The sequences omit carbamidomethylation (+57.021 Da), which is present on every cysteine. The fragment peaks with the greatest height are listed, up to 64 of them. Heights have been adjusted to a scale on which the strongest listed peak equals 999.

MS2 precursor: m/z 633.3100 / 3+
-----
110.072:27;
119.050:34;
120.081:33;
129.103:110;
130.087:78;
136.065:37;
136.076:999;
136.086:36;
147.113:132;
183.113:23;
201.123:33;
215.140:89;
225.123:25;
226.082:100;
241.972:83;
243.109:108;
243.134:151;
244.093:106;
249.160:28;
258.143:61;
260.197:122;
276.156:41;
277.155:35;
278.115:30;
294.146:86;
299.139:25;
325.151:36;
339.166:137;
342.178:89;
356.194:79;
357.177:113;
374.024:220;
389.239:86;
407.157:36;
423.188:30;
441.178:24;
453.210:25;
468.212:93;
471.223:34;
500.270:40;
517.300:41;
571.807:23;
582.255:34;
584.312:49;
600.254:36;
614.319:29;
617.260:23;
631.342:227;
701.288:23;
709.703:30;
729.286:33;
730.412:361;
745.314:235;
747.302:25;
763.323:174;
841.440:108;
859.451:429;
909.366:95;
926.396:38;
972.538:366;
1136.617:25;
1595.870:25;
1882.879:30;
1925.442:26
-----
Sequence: ENLENYYLEVNQLEK - confident
Mods: none
Chemical formula: C84H128N20O30
Theoretical neutral mass: 1896.9105 Da
Precursor mass error: -1.2 ppm
Share of listed intensity explained: 81%
Order not shown by the fragments: E1-N2, E4-Y6
Identified fragments: 136.076 imm(Y); 859.451 y7; 972.538 y8; 730.412 y6; 745.314 b6-H2O; 631.342 y5; 763.323 b6; 243.134 internal LE; 339.166 b3-H2O; 147.113 y1; 357.177 b3; 129.103 y1-H2O; 243.109 internal NQ; 841.440 y7-H2O; 244.093 b2; 226.082 b2-H2O; 909.366 b7-NH3; 468.212 b4-H2O; 215.140 internal LE-CO; 342.178 internal VNQ; 389.239 y3; 356.194 internal NQL; 130.087 y1-NH3; 258.143 y2-H2O; 276.156 y2; 517.300 y4; 500.270 y4-NH3; 926.396 b7; 407.157 internal ENY; 277.155 internal YL; 471.223 internal NLEN; 582.255 b5-H2O; 278.115 internal NY; 614.319 y5-NH3; 249.160 internal YL-CO; 225.123 internal LE-H2O; 441.178 internal NYY

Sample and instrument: The sample under study is from Homo sapiens. Fragmented by HCD.